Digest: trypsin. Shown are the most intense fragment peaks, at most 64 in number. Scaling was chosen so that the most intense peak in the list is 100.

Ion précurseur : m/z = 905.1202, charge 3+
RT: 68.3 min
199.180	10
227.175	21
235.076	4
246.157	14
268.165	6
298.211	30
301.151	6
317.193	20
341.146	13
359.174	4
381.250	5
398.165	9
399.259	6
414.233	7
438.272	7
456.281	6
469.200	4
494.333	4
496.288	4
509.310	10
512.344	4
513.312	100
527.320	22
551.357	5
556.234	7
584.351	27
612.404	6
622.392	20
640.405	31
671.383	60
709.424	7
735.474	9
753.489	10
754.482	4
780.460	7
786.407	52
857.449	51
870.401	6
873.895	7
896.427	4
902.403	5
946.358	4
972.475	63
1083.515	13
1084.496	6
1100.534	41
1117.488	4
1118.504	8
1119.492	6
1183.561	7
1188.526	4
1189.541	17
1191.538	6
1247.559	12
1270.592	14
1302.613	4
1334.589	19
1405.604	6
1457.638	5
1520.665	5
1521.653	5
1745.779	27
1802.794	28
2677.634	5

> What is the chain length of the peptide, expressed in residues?
29 residues in total.

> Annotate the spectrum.
246.157 [y2 +AR]; 317.193 [y3 +A]; 513.312 [y5 +PV]; 584.351 [y6 +A]; 671.383 [y7 +S]; 786.407 [y8 +D]; 857.449 [y9 +A]; 972.475 [y10 +D]; 1100.534 [y11 +Q]; 1247.559 [y12 +M[Oxidation]]; 1334.589 [y13 +S]; 1520.665 [y15 +DA]; 1745.779 [y18 +PGA]; 1802.794 [y19 +G]; 227.175 [b2 +LL]; 298.211 [b3 +A]; 512.344 [b5 +LT]; 640.405 [b7 +GA]; 753.489 [b8 +I]; 496.288 [y5-NH3]; 1083.515 [y11-NH3]; 494.333 [b5-H2O]; 551.357 [b6-H2O]; 622.392 [b7-H2O]; 735.474 [b8-H2O]; 199.180 [a2]; 612.404 [a7]; 235.076 [int(SM[Oxidation])]; 268.165 [int(APV)]; 341.146 [int(PGAD)]; 399.259 [int(LALT)]

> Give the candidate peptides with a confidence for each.
- LLALTGAISAGPGADASM[Oxidation]QDADSAPVAAR (high)

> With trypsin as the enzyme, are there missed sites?
No missed cleavages.

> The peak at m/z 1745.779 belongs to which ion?
m/z 1745.779 = y18; the last 18 residues (PGADASMQDADSAPVAAR), charge 1+.